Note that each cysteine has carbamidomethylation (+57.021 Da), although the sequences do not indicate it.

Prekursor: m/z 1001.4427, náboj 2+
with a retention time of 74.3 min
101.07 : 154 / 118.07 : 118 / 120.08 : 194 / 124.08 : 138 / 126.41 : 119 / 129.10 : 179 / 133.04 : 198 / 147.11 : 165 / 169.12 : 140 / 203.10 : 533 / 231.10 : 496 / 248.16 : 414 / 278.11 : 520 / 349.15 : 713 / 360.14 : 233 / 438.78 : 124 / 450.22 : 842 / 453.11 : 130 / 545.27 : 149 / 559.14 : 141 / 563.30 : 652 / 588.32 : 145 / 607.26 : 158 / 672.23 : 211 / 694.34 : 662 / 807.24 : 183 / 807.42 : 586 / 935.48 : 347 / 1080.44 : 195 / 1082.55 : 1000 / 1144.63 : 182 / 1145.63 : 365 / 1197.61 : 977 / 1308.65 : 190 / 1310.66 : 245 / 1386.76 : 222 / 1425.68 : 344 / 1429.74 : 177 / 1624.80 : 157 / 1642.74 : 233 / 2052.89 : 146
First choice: TEEGCDDIFQLMISDTK
Assignment confidence: firm, 99%
Modified residues: only the fixed ones; Chemical formula: C83H132N20O33S2; Precursor error: +0.1 ppm; Measured neutral mass: 2000.871 Da
Matched peaks: imm(Q) = 101.07; imm(F) = 120.08; y1-18 = 129.10; imm(C(cam)) = 133.04; y1 = 147.11; a2 = 203.10; b2 = 231.10; y2 = 248.16; b3 = 360.14; y4 = 450.22; y5 = 563.30; y6 = 694.34; b7 = 807.24; y7 = 807.42; y8 = 935.48; y9 = 1082.55; y11 = 1310.66; y12 = 1425.68; y14 = 1642.74

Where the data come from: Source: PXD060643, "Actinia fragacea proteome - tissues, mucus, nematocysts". Taxonomy: Actinia fragacea. The sample was digested using trypsin. The instrument used was Q Exactive HF.